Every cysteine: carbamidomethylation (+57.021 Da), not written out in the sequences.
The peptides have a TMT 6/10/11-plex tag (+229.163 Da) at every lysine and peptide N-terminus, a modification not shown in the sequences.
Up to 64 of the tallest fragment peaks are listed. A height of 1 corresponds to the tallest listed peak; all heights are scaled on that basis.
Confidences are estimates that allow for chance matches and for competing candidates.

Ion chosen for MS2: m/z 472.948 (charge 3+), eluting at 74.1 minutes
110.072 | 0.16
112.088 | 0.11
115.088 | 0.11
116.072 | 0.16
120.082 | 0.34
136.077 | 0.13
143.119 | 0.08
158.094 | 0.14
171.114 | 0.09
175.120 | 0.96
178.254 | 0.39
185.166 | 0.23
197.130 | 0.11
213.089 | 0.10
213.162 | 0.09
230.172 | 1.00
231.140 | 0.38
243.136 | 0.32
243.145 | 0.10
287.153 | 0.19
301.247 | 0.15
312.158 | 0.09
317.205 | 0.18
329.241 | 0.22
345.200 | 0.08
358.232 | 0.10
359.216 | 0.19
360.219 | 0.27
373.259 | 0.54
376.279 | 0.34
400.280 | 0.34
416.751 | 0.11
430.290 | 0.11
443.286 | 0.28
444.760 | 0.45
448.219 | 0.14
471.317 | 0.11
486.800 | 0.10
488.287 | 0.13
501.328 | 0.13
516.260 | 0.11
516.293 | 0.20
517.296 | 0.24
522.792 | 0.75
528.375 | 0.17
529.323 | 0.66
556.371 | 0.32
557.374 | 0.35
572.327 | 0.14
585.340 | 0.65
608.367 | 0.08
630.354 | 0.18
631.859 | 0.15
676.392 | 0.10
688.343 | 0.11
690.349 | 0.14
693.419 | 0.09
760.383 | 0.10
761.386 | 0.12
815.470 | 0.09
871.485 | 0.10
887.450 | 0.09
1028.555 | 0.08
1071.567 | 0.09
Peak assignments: 230.172 -> intact tag | 175.120 -> y1 | 522.792 -> b7++ | 529.323 -> b3 | 585.340 -> y5 | 373.259 -> y3 | 444.760 -> y7++ | 400.280 -> b2 | 120.082 -> immonium F | 329.241 -> b1 | 301.247 -> a1 | 572.327 -> b8++ | 158.094 -> y1-NH3 | 488.287 -> y4 | 501.328 -> a3 | 112.088 -> immonium R-NH3 | 516.260 -> internal-FRPD | 416.751 -> b5++ | 213.089 -> internal-PD | 871.485 -> y7-NH3 | 676.392 -> b4 | 1071.567 -> y9-NH3 | 815.470 -> b5-NH3 | 312.158 -> internal-PDV
Candidate: VAEFRPDVVR
Probability: 0.99
PTMs: only the fixed ones
Bonds covered: 9 of 9
Protein match: Transcription-repair-coupling factor (mfd, B8FZB7)
Observed mass: 1415.822 Da

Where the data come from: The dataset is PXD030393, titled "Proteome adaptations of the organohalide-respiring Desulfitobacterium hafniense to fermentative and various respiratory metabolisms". The material is from Desulfitobacterium hafniense DCB-2. Recorded for this sample: strain: DCB-2; material: cells; extract: OFF-Gel peptide fraction; fraction: 08. The peptides result from digestion with trypsin. MS instrument: Orbitrap Fusion Lumos | fragmentation: HCD.